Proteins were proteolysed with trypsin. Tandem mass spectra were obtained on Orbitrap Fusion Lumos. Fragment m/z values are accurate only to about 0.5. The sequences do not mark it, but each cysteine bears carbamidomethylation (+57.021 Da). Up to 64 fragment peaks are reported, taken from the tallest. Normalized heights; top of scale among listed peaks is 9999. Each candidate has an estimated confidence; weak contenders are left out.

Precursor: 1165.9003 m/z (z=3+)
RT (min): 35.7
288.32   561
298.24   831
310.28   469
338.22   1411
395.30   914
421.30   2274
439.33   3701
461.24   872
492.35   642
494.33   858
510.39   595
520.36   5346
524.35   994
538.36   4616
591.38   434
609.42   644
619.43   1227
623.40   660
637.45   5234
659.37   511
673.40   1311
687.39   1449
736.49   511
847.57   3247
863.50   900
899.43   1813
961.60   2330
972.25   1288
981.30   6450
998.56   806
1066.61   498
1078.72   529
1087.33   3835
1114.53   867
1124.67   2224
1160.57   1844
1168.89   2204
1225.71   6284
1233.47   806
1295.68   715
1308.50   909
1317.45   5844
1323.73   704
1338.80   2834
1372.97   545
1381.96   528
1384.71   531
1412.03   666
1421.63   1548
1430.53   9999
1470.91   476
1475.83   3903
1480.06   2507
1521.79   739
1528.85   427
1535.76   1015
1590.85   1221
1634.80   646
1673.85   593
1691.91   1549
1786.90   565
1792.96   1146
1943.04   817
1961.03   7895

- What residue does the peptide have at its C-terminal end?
  Arginine, R.

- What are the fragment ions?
  288.32 = y2, 847.57 = y7, 961.60 = y8, 1124.67 = y9, 1225.71 = y10, 1338.80 = y11, 1475.83 = y12, 1590.85 = y13, 1691.91 = y14, 1792.96 = y15, 1961.03 = y17, 981.30 = y17^2, 1087.33 = y19^2, 1168.89 = y20^2, 1233.47 = y21^2, 1317.45 = y23^2, 1381.96 = y24^2, 1430.53 = y25^2, 1480.06 = y26^2, 338.22 = b3, 439.33 = b4, 538.36 = b5, 637.45 = b6, 863.50 = b8, 1160.57 = b11, 1323.73 = b12, 1535.76 = b14, 1673.85 = y14-H2O, 1943.04 = y17-H2O, 972.25 = y17-H2O^2, 1372.97 = y24-H2O^2, 1470.91 = y26-H2O^2, 421.30 = b4-H2O, 520.36 = b5-H2O, 619.43 = b6-H2O, 1786.90 = b17-H2O, 310.28 = a3, 510.39 = a5, 609.42 = a6, 1295.68 = a12

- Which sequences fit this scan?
  (+42.01)-ASHTVVPEPAEYPDPATTDHITYNPSFVELR (prob. 0.99)

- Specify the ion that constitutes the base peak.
  You are looking at y25^2 at m/z 1430.53, which corresponds to the last 25 residues (PEPAEYPDPATTDHITYNPSFVELR), charge 2+.

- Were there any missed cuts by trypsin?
  Count: 0.

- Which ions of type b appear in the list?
  b3, b4, b5, b6, b8, b11, b12 and b14.

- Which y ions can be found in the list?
  y2, y7, y8, y9, y10, y11, y12, y13, y14, y15, y17, y19, y20, y21, y23, y24, y25 and y26.